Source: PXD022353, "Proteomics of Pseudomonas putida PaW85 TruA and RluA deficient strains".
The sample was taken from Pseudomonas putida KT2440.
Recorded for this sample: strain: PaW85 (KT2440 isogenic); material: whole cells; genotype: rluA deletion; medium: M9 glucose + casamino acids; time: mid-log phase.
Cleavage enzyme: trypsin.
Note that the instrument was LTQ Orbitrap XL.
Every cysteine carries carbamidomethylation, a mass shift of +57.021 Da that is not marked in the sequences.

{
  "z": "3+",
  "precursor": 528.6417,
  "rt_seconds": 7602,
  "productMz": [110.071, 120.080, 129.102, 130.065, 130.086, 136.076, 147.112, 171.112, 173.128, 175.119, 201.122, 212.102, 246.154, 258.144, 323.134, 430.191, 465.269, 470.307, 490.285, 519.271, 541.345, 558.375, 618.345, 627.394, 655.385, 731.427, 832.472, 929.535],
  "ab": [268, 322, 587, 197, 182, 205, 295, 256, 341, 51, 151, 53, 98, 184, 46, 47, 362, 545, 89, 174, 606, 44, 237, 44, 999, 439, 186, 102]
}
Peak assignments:
147.11,y1
490.29,y4
618.35,y5
731.43,y6
832.47,y7
929.54,y8
465.27,y8^2
470.31,b4
541.35,b5
655.39,b6
129.10,y1-H2O
130.09,y1-NH3
258.14,y2-H2O
627.39,a6
173.13,internal LS-CO
201.12,internal LS
212.10,internal NP
Best hit: RLSLANPTIQTLEK
Certainty: about even
Alternatives: RLSLANPTIQTIEK - about even